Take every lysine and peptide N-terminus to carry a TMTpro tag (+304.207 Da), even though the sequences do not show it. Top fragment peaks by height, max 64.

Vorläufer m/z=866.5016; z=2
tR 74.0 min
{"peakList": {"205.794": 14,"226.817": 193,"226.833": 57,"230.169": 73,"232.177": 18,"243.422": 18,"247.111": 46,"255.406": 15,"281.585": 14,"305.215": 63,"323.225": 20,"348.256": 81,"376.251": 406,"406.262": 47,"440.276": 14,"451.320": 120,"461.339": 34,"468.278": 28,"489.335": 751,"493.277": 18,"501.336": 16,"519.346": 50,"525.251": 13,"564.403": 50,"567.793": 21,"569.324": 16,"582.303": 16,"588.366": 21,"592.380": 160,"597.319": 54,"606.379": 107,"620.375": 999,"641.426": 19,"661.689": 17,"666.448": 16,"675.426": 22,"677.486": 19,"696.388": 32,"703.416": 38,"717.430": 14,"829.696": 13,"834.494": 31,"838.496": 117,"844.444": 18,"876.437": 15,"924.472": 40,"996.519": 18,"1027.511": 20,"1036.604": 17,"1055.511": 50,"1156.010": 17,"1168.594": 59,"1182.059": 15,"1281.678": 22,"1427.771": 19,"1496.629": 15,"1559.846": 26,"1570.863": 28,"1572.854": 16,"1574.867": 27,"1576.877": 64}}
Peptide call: YEVNNMLLK, 90%
Chemical formula: C66[13C]14H132N14[15N]4O21S
Error: +0.0 ppm
Share of listed intensity explained: 13%
Backbone bonds with an ion: 7 of 8
Residues the ladder does not order: none
Ion assignments: 451.320 y1 | 564.403 y2 | 677.486 y3 | 1036.604 y6 | 468.278 b1 | 597.319 b2 | 696.388 b3 | 924.472 b5 | 1055.511 b6 | 1168.594 b7 | 1281.678 b8 | 569.324 a2 | 1027.511 a6 | 305.215 intact tag

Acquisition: Proteolysis was carried out with trypsin. Instrument for these spectra: Orbitrap Fusion Lumos.